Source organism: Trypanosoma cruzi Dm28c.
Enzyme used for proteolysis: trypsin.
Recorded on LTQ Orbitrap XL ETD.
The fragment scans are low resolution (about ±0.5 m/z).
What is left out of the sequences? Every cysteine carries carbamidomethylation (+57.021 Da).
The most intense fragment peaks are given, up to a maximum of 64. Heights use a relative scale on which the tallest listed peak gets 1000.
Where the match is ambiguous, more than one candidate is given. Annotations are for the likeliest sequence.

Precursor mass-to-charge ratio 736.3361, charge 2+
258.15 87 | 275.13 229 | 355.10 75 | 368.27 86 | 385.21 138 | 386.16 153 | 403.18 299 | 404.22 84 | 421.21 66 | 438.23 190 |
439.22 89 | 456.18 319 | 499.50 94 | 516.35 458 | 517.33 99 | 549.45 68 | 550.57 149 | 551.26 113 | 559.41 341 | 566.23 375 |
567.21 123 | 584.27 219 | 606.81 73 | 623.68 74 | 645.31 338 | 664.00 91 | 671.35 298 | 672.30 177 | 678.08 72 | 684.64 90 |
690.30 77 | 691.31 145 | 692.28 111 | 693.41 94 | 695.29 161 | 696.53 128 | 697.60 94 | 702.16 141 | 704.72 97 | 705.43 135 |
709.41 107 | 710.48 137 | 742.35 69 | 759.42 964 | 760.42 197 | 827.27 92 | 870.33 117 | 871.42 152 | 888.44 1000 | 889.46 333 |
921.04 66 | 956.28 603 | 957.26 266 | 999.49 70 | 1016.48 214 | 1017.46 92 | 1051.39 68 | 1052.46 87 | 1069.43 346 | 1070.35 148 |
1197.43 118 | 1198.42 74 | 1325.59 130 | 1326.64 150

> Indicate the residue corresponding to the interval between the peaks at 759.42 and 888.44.
The peaks are 129.02 apart, matching glutamate (E) with residue mass 129.04.

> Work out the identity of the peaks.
{"y2": 275.13, "y3": 403.18, "y4": 516.35, "y5": 645.31, "y6": 759.42, "y7": 888.44, "y8": 1016.48, "y9++": 559.41, "y10++": 623.68, "b3": 355.10, "b4": 456.18, "b5": 584.27, "b7": 827.27, "b8": 956.28, "b9": 1069.43, "b10": 1197.43, "b11": 1325.59, "y2-NH3": 258.15, "y3-H2O": 385.21, "y3-NH3": 386.16, "y6-NH3": 742.35, "y7-NH3": 871.42, "y8-NH3": 999.49, "b4-H2O": 438.23, "b5-H2O": 566.23, "b6-H2O": 695.29, "b9-H2O": 1051.39, "b9-NH3": 1052.46, "y3 M+1": 404.22, "y4 M+1": 517.33, "y6 M+1": 760.42, "y7 M+1": 889.46, "b8 M+1": 957.26, "y8 M+1": 1017.46, "b9 M+1": 1070.35, "b10 M+1": 1198.42}

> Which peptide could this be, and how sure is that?
(-17.03)-QNETQENELQQK 99%

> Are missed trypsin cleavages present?
No missed cleavages.

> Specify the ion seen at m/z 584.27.
Peak at m/z 584.27, assigned b5: the first 5 residues (QNETQ), charge 1+.

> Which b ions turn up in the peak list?
b3, b4, b5, b7, b8, b9, b10 and b11.